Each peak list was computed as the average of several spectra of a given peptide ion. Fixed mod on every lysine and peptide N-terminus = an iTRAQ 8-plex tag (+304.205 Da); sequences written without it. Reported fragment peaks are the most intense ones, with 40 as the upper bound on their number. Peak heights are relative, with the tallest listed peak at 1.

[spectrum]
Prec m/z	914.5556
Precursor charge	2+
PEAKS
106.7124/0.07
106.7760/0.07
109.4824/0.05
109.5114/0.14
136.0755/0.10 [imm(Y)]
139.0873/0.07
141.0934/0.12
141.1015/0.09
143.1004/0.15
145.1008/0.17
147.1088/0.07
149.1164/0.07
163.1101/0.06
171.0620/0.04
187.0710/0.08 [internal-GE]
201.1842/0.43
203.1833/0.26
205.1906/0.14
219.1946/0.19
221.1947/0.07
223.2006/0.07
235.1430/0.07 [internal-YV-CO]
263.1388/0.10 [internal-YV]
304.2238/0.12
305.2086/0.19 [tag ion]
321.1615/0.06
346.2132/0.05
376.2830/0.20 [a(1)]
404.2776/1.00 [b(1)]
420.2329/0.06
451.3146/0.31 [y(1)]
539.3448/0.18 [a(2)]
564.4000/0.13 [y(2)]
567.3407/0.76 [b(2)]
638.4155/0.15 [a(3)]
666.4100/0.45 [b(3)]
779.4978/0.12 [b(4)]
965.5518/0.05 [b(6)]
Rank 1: VYVIGEEGILK, 99%
Modifications: only the fixed ones
Calculated monoisotopic mass: 1827.0967 Da
Stretches of unproven order: G5-E6, E7-I9

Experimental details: The sample was obtained from Arabidopsis thaliana. The experiment used HCD for fragmentation.